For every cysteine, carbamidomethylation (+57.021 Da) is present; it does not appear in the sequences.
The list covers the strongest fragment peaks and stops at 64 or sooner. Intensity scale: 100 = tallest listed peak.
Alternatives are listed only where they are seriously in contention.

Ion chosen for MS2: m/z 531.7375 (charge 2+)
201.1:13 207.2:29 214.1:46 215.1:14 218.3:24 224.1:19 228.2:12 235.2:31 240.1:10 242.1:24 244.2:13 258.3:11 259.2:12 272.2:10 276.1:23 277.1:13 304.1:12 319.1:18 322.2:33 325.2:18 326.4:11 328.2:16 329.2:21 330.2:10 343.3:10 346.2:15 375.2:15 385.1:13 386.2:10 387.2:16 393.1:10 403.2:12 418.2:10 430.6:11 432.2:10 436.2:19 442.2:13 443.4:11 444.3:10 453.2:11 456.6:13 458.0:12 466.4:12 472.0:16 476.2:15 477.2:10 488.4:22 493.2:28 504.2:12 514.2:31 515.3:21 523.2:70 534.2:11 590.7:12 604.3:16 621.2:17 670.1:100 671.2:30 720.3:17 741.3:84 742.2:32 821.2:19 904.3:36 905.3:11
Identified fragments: [(276.1, "y2"), (436.2, "y3"), (523.2, "y4"), (670.1, "y5"), (741.3, "y6"), (904.3, "y7"), (488.4, "y8++"), (322.2, "b3"), (393.1, "b4"), (418.2, "y3-H2O"), (304.1, "b3-H2O"), (375.2, "b4-H2O"), (671.2, "y5 13C"), (742.2, "y6 13C"), (905.3, "y7 13C")]
Likeliest peptide: SAYAFSCTR (0.99)
Mods: only the fixed ones
Molecular formula: C45H67N13O15S
Precursor mass error: +0.4 ppm
Intensity explained: 39%
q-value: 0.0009
Protein's organism: Bacillus subtilis
Measured neutral mass: 1061.460 Da

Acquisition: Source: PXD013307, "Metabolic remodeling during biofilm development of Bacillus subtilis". The sample originates from Bacillus subtilis subsp. subtilis NCIB 3610 = ATCC 6051 = DSM 10. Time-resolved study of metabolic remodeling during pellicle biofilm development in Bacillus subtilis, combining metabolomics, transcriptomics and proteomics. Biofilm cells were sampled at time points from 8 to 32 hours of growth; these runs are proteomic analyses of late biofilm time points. Sample conditions: strain: NCIB 3610; material: pellicle biofilm cells; time: 32 h. Protease used: trypsin. Fragmentation was carried out by HCD. Fragments were measured at unit resolution, so match them within 0.5 m/z.